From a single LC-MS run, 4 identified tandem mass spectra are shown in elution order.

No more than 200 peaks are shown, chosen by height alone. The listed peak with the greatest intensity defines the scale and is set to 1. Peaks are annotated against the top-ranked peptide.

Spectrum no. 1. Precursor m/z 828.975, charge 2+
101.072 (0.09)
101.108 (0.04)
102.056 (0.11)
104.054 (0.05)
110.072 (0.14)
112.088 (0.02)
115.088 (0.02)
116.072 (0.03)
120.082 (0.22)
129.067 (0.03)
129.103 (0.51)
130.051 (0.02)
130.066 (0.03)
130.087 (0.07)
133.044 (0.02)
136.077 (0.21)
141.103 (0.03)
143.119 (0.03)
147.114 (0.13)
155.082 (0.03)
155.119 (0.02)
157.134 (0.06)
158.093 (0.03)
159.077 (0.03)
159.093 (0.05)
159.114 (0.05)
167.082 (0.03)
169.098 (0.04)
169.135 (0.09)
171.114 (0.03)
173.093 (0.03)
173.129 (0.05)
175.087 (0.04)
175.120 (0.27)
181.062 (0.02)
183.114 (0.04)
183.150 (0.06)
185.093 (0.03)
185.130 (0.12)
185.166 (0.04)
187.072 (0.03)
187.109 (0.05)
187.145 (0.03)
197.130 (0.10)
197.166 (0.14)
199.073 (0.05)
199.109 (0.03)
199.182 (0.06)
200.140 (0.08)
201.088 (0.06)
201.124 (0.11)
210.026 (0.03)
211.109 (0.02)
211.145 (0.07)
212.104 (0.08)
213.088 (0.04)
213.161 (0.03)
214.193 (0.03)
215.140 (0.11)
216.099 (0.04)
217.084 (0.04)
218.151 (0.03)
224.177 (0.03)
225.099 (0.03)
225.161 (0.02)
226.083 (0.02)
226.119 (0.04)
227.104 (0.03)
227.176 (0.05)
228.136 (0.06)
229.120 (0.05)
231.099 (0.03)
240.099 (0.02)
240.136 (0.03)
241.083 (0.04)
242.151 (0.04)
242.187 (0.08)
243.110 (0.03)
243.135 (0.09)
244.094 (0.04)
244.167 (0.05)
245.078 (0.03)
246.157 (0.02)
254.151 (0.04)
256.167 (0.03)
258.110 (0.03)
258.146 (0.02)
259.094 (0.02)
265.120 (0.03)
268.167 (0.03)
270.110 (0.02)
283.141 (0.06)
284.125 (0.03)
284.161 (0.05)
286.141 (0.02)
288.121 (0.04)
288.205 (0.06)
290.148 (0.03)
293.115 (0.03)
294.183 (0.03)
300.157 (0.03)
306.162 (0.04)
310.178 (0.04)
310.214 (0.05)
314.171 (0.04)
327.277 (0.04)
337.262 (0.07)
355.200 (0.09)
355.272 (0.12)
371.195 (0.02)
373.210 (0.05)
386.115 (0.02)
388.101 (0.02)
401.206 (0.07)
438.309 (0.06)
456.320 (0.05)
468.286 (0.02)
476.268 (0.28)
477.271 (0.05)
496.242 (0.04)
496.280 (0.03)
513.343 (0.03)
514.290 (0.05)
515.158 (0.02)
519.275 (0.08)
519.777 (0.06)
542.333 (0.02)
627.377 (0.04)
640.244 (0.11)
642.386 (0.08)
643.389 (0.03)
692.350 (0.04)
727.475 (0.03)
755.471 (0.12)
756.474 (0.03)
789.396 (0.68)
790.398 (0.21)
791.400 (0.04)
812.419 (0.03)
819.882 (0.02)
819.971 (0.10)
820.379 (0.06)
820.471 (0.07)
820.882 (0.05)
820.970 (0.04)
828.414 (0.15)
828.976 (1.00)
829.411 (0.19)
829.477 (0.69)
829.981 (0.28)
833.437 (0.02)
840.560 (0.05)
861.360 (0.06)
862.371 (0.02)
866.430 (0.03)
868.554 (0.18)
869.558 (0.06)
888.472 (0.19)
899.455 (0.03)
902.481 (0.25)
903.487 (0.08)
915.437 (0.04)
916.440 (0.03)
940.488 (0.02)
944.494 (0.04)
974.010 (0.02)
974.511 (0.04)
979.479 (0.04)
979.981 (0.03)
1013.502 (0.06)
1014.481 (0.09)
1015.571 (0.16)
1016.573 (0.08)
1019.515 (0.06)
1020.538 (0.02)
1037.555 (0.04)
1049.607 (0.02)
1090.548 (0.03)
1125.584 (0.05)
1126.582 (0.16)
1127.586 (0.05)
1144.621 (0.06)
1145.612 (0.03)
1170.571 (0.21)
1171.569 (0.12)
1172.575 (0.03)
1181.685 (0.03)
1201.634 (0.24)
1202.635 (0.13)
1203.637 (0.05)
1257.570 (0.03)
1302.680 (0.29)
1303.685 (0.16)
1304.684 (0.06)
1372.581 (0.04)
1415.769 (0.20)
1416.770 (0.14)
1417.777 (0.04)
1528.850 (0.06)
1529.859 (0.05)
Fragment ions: a1 = 101.11, imm. E = 102.06, imm. M = 104.05, imm. R-17 = 112.09, y1-17 = 158.09, internal-TG = 159.08, internal-PT-28 = 171.11, y1 = 175.12, internal-LP-28 = 183.15, internal-GE = 187.07, internal-LT-28 = 187.15, internal-LT-18 = 197.13, internal-TD-18 = 199.07, internal-PT = 199.11, internal-LL-28 = 199.18, internal-LP = 211.15, a2 = 214.19, internal-LT = 215.14, internal-TD = 217.08, b2-18 = 224.18, b2-17 = 225.16, internal-LL = 227.18, b2 = 242.19, internal-EL = 243.14, internal-TGE-18 = 270.11, internal-TGE = 288.12, y2 = 288.21, internal-GEL = 300.16, a3 = 327.28, b3-18 = 337.26, b3 = 355.27, internal-LTGE = 401.21, b4-18 = 438.31, b4 = 456.32, y4 = 476.27, y4 13C = 477.27, b5 = 513.34, b6 = 642.39, b6 13C = 643.39, y6 = 692.35, a7 = 727.48, b7 = 755.47, b7 13C = 756.47, y7 = 789.40, y7 13C = 790.40, y7 13C2 = 791.40, precursor-18^2 = 819.97, precursor-18^2 13C = 820.47, precursor-18^2 13C2 = 820.97, precursor^2 = 828.98, precursor^2 13C = 829.48, precursor^2 13C2 = 829.98, a8 = 840.56, b8 = 868.55, b8 13C = 869.56, y8 = 902.48, y8 13C = 903.49, y9 = 1015.57, y9 13C = 1016.57, b11 = 1181.69, y11 = 1201.63, y11 13C = 1202.64, y11 13C2 = 1203.64, y12 = 1302.68, y12 13C = 1303.69, y12 13C2 = 1304.68, y13 = 1415.77, y13 13C = 1416.77, y13 13C2 = 1417.78, y14 = 1528.85, y14 13C = 1529.86
Suggested sequence: KLLTGELLPTDGMIR
Estimated probability: 0.99
Alternatives: none close

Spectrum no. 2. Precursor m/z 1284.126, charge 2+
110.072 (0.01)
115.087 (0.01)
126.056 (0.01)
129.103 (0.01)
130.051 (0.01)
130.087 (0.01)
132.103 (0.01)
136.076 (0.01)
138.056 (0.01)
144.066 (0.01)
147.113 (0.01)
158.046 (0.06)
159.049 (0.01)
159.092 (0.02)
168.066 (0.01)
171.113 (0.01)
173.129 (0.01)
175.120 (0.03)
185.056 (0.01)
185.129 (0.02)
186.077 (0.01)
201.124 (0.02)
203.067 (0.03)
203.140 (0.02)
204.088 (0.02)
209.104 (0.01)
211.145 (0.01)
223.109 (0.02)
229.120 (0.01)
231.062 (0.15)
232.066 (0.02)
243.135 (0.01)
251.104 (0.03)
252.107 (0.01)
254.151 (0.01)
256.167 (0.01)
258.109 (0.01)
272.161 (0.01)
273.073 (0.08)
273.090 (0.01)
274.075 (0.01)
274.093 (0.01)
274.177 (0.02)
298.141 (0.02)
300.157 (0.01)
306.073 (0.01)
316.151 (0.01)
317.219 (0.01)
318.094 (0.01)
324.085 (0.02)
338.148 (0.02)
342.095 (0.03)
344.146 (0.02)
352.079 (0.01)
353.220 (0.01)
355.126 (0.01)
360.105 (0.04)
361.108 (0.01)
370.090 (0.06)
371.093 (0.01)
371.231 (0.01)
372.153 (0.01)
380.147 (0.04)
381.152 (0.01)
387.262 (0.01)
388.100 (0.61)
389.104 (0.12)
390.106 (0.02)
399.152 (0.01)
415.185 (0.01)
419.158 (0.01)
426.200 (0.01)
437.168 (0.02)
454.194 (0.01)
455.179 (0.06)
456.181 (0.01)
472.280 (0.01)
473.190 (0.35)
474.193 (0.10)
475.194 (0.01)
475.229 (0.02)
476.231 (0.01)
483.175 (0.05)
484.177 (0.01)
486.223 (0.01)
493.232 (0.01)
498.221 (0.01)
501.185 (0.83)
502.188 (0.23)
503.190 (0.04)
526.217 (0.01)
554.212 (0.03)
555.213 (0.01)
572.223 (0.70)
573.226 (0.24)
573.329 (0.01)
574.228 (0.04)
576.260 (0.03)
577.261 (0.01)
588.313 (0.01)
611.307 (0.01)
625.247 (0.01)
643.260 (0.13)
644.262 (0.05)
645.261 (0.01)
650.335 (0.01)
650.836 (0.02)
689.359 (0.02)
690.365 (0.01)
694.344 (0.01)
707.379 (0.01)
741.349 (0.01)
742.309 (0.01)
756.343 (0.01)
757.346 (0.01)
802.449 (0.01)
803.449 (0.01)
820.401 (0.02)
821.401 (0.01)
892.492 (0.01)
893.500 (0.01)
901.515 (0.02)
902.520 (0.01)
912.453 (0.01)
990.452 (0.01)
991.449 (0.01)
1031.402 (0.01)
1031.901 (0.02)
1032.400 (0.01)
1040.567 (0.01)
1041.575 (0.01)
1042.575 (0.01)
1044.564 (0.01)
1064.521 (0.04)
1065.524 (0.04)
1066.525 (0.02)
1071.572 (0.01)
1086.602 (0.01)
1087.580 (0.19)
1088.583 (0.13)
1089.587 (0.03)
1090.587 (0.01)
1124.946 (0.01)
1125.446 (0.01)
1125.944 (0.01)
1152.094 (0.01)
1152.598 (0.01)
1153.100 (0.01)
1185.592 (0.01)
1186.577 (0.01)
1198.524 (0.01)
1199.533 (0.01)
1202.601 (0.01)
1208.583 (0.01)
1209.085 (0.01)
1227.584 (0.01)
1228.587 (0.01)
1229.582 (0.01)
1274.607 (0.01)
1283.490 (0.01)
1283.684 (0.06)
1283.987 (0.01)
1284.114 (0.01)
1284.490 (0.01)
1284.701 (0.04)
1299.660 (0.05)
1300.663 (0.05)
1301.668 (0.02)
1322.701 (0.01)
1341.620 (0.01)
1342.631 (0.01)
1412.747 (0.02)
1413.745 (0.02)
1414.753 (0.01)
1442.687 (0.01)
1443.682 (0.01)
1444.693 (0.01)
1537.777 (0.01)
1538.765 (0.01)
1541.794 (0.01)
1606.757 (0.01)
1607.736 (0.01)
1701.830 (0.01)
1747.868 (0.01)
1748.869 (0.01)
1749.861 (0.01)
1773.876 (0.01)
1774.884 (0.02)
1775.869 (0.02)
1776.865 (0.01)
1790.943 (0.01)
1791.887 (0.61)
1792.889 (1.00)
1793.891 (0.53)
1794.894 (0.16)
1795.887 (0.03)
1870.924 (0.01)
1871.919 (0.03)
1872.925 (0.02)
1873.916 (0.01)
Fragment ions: imm. Y = 136.08, y1 = 175.12, y4 = 475.23, y4 13C = 476.23, y5 = 588.31, y12^2 = 650.34, y12^2 13C = 650.84, y6 = 689.36, y6 13C = 690.37, y7 = 802.45, y7 13C = 803.45, y8 = 901.52, y8 13C = 902.52, y10 = 1087.58, y10 13C = 1088.58, y10 13C2 = 1089.59, y10 13C3 = 1090.59, y11 = 1202.60, y12 = 1299.66, y12 13C = 1300.66, y12 13C2 = 1301.67, y13 = 1412.75, y13 13C = 1413.75, y13 13C2 = 1414.75, y14 = 1541.79, y16-18 = 1773.88, y16 = 1791.89, y16 13C = 1792.89, y16 13C2 = 1793.89, y16 13C3 = 1794.89
Suggested sequence: ASSSSVEKSYELPDGQ(deam)VITIGNER
Estimated probability: 0.90
Alternatives: none close

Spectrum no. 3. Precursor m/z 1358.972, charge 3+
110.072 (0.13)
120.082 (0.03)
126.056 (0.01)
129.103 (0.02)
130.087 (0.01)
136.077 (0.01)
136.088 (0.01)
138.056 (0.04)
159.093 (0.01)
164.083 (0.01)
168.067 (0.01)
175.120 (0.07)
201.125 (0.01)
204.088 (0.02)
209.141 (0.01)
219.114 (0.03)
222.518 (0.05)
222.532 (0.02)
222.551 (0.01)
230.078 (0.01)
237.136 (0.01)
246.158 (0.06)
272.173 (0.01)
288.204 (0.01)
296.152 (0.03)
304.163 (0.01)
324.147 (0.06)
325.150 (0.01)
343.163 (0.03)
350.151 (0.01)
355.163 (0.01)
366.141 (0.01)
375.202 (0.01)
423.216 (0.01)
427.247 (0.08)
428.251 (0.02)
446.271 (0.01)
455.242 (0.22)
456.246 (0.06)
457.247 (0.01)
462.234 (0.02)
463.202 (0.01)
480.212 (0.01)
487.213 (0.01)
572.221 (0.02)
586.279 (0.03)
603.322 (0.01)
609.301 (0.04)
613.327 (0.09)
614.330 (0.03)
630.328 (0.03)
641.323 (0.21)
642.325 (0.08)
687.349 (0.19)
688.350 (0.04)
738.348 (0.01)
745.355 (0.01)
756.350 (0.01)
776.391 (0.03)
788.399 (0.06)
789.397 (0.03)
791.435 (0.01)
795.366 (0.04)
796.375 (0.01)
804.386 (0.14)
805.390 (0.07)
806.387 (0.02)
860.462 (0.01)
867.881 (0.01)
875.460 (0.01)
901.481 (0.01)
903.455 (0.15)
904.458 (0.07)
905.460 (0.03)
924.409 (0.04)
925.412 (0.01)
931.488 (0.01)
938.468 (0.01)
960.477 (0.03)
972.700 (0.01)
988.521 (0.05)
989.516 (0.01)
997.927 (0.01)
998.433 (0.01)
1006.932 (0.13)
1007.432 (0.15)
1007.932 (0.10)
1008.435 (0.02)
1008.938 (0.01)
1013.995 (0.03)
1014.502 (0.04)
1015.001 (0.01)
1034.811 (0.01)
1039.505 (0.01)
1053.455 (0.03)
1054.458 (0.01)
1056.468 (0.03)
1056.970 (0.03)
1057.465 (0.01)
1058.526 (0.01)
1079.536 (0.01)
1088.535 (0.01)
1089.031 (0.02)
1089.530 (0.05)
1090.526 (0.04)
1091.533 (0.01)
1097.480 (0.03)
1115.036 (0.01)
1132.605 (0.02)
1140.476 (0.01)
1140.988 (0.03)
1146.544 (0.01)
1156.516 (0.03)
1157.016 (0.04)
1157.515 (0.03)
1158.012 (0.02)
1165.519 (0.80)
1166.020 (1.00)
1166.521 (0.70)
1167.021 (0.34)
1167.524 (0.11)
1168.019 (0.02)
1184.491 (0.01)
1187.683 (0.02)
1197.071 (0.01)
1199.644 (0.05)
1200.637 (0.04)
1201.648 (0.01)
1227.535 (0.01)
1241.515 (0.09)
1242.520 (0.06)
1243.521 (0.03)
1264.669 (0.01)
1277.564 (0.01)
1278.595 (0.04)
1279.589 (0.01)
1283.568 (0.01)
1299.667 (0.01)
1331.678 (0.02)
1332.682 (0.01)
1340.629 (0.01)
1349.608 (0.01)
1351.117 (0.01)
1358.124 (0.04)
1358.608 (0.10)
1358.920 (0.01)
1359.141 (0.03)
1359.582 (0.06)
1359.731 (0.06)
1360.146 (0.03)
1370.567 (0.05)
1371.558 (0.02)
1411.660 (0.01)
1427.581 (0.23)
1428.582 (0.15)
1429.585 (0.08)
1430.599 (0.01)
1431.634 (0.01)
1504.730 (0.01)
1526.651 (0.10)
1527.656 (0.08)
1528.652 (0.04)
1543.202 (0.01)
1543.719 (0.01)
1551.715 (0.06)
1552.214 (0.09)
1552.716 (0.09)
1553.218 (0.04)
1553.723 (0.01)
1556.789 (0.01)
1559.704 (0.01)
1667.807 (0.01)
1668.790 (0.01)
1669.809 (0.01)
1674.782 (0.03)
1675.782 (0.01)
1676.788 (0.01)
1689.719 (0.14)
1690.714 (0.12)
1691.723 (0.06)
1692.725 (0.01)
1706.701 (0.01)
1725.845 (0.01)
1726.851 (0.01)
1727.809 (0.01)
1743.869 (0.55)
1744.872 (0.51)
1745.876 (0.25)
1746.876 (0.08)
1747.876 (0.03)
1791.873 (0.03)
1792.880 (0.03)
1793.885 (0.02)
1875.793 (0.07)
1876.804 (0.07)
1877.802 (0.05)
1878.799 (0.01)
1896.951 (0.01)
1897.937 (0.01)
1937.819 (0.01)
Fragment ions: imm. H = 110.07, imm. F = 120.08, imm. Y = 136.08, imm. W = 159.09, y1 = 175.12, internal-VH-28 = 209.14, internal-AF = 219.11, internal-VH = 237.14, y2 = 246.16, y5-18^2 = 296.15, internal-HW = 324.15, internal-HW 13C = 325.15, internal-VGEG = 343.16, internal-WY = 350.15, y3 = 375.20, internal-VHW = 423.22, internal-AFVH = 455.24, internal-AFVH 13C = 456.25, internal-AFVH 13C2 = 457.25, y4 = 462.23, internal-HWY = 487.21, internal-VHWY = 586.28, y5 = 609.30, y6 = 738.35, y7 = 795.37, y7 13C = 796.38, y8 = 924.41, y8 13C = 925.41, y17-18^2 = 997.93, y17-18^2 13C = 998.43, y17^2 = 1006.93, y17^2 13C = 1007.43, y17^2 13C2 = 1007.93, y17^2 13C3 = 1008.44, y9 = 1053.46, y9 13C = 1054.46, y18^2 = 1056.47, y18^2 13C = 1056.97, y18^2 13C2 = 1057.47, y20-18^2 = 1156.52, y20-18^2 13C = 1157.02, y20-18^2 13C2 = 1157.52, y20-18^2 13C3 = 1158.01, y20^2 = 1165.52, y20^2 13C = 1166.02, y20^2 13C2 = 1166.52, y20^2 13C3 = 1167.02, y10 = 1184.49, y11 = 1241.52, y11 13C = 1242.52, y11 13C2 = 1243.52, y12 = 1370.57, y13 = 1427.58, y13 13C = 1428.58, y13 13C2 = 1429.59, y13 13C3 = 1430.60, y14 = 1526.65, y14 13C = 1527.66, y14 13C2 = 1528.65, y28-18^2 = 1668.79, y15 = 1689.72, y15 13C = 1690.71, y15 13C2 = 1691.72, y15 13C3 = 1692.73, y16 = 1875.79, y16 13C = 1876.80, y16 13C2 = 1877.80, y16 13C3 = 1878.80
Suggested sequence: ARLDHKFDLMYAKRAFVHWYVGEGMEEGEFSEAR
Estimated probability: 0.90
Alternatives: none close

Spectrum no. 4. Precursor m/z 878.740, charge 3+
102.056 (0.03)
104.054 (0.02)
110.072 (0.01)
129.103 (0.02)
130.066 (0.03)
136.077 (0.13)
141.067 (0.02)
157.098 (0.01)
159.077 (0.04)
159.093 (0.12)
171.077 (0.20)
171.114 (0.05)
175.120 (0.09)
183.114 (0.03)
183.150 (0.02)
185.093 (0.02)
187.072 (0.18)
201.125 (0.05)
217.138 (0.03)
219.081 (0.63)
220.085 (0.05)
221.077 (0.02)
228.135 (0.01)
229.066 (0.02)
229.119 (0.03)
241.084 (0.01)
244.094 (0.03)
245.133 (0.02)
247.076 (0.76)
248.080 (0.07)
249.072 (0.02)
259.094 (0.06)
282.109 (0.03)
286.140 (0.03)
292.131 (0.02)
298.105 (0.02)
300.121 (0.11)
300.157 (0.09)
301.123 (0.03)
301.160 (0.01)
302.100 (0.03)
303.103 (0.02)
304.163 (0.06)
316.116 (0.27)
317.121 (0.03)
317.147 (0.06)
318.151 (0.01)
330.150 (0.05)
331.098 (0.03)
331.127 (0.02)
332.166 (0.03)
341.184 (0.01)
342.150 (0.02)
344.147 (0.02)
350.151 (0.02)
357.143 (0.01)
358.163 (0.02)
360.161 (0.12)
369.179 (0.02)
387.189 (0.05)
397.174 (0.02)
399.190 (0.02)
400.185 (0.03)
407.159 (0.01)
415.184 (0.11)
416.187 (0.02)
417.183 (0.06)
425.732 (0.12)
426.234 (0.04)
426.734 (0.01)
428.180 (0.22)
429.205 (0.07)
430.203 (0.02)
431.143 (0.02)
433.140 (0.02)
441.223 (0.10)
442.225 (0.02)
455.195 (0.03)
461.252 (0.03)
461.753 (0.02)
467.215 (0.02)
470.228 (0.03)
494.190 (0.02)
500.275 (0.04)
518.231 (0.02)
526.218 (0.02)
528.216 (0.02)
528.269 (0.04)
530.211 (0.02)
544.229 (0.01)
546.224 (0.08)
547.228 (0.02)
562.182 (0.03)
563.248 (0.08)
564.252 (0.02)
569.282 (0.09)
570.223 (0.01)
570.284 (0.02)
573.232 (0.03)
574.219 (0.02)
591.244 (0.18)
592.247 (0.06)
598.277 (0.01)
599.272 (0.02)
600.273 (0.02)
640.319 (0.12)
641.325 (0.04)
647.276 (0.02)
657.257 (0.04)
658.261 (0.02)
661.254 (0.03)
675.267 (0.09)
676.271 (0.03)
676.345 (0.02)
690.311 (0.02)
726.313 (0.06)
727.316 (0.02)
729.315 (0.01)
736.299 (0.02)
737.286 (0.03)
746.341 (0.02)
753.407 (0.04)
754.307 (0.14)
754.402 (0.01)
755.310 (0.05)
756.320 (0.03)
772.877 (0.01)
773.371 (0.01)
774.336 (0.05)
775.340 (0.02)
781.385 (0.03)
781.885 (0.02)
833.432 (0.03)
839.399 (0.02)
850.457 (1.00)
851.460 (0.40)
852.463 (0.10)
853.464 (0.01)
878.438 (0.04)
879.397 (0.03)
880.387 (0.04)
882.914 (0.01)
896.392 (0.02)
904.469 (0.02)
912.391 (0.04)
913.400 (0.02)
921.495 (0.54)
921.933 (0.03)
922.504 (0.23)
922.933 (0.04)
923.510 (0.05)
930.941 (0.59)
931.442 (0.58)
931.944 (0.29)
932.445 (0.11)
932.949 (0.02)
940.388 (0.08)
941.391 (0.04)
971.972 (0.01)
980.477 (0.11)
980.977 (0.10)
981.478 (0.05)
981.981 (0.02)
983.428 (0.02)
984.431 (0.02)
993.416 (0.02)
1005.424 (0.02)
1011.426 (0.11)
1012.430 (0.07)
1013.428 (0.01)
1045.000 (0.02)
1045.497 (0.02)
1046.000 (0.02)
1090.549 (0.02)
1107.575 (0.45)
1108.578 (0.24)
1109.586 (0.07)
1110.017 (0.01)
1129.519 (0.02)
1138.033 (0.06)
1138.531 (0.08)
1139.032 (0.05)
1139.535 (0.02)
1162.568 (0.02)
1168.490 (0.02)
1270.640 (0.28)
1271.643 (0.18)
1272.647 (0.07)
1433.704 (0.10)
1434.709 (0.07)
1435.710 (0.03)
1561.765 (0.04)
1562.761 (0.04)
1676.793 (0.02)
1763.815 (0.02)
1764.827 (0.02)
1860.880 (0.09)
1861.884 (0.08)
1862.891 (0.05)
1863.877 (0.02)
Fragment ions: imm. E = 102.06, imm. M = 104.05, imm. H = 110.07, imm. Y = 136.08, internal-PS-28 = 157.10, internal-GE-28 = 159.08, imm. W = 159.09, internal-IG = 171.11, y1 = 175.12, internal-PS = 185.09, internal-GE = 187.07, internal-EV-28 = 201.13, internal-MI-28 = 217.14, a2 = 219.08, a2 13C = 220.09, b2-18 = 229.07, internal-EV = 229.12, internal-EE-18 = 241.08, internal-DQ = 244.09, internal-MI = 245.13, b2 = 247.08, b2 13C = 248.08, internal-EE = 259.09, internal-PSD-18 = 282.11, internal-QY = 292.13, internal-GEE-18 = 298.11, internal-PSD = 300.12, internal-IGE = 300.16, internal-PSD 13C = 301.12, internal-IGE 13C = 301.16, y2 = 304.16, internal-GEE = 316.12, internal-GEE 13C = 317.12, internal-SDQ = 331.13, a3 = 332.17, b3-18 = 342.15, internal-YW = 350.15, internal-EEV = 358.16, b3 = 360.16, internal-VPSD = 399.19, internal-DQY = 407.16, internal-GEEV = 415.18, internal-GEEV 13C = 416.19, b4 = 417.18, y7^2 = 425.73, y7^2 13C = 426.23, y7^2 13C2 = 426.73, internal-PSDQ = 428.18, y3 = 441.22, y3 13C = 442.23, internal-QYY = 455.20, y8^2 = 461.25, y8^2 13C = 461.75, internal-SDQY = 494.19, a5 = 518.23, b5-18 = 528.22, b5 = 546.22, b5 13C = 547.23, y4 = 569.28, internal-DQYY = 570.22, y4 13C = 570.28, internal-PSDQY = 591.24, internal-PSDQY 13C = 592.25, y5 = 640.32, y5 13C = 641.33, a6 = 647.28, b6-18 = 657.26, b6-18 13C = 658.26, b6 = 675.27, b6 13C = 676.27, internal-PLAQHE = 676.35, a7 = 746.34, y6 = 753.41, internal-PSDQYY = 754.31, internal-PSDQYY 13C = 755.31, internal-PSDQYY 13C2 = 756.32, y12-17^2 = 772.88, b7 = 774.34, b7 13C = 775.34, y12^2 = 781.39, y12^2 13C = 781.89, y7-17 = 833.43, y7 = 850.46, y7 13C = 851.46, y7 13C2 = 852.46, y7 13C3 = 853.46, y8-17 = 904.47, y8 = 921.50, y15-18^2 = 921.93, y8 13C = 922.50, y8 13C2 = 923.51, y15^2 = 930.94, y15^2 13C = 931.44, y15^2 13C2 = 931.94, y15^2 13C3 = 932.45, y16-17^2 = 971.97, y16^2 = 980.48, y16^2 13C = 980.98, y16^2 13C2 = 981.48, y16^2 13C3 = 981.98, y17^2 = 1045.00, y17^2 13C = 1045.50, y17^2 13C2 = 1046.00, y9-17 = 1090.55, y9 = 1107.58, y9 13C = 1108.58, y9 13C2 = 1109.59, y19-17^2 = 1129.52, y19^2 = 1138.03, y19^2 13C = 1138.53, y19^2 13C2 = 1139.03, y19^2 13C3 = 1139.54, y10 = 1270.64, y10 13C = 1271.64, y10 13C2 = 1272.65, y11 = 1433.70, y11 13C = 1434.71, y11 13C2 = 1435.71, y12 = 1561.77, y12 13C = 1562.76, y13 = 1676.79, y14 = 1763.82, y14 13C = 1764.83, y15 = 1860.88, y15 13C = 1861.88, y15 13C2 = 1862.89
Suggested sequence: DMIGEEVPSDQYYWAPLAQHER
Estimated probability: 0.99
Alternatives: none close

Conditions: The analysed material came from Homo sapiens. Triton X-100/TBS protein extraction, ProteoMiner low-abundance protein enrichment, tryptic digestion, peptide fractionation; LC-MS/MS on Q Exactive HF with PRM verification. Fragmentation technique: HCD.